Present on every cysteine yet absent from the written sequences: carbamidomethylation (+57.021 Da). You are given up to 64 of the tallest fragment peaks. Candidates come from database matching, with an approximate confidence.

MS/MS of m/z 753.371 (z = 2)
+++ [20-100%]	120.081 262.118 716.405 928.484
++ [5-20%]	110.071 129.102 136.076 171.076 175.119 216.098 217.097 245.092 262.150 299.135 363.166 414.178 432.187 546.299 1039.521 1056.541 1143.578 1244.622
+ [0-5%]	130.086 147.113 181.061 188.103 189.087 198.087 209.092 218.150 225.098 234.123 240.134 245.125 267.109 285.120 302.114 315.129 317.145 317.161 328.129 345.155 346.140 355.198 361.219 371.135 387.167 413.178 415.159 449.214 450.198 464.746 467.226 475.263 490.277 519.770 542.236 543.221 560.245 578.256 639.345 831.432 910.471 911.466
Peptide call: FNTSQPDGLANVSR
Probability: 0.99
Also possible: nothing close
Calculated monoisotopic mass: 1504.7270 Da; Share of listed intensity explained: 80%; Cleavages seen: 11 of 13; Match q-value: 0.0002; Precursor neutral mass: 1504.727 Da; Order taken from the database: F1-N2, G8-L9
Annotation: immonium F at 120.081; int(TS-18) at 171.076; y1 at 175.119; int(NT-28) at 188.103; int(TS) at 189.087; int(NT-18) at 198.087; int(NT) at 216.098; a2 at 234.123; b2-17 at 245.092; y2-17 at 245.125; b2 at 262.118; y2 at 262.150; int(TSQ-18) at 299.135; int(TSQ) at 317.145; b3-18 at 345.155; b3-17 at 346.140; y3 at 361.219; b3 at 363.166; b4-18 at 432.187; b4 at 450.198; y9^2 at 464.746; y4 at 475.263; y10-18^2 at 519.770; y5 at 546.299; b5-18 at 560.245; b5 at 578.256; y7 at 716.405; y8 at 831.432; y9-18 at 910.471; y9-17 at 911.466; y9 at 928.484; y10-17 at 1039.521; y10 at 1056.541; y11 at 1143.578; y12 at 1244.622

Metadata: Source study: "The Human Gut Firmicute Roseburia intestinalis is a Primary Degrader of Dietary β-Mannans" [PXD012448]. The sample analysed here came from Roseburia intestinalis L1-82. Recorded for this sample: strain: L1-82; genome: PRJNA30005; medium: YCFA with 0.5% acetylated galactoglucomannan; time: mid-exponential phase. Proteolysis: trypsin. Acquired on Q Exactive with HCD.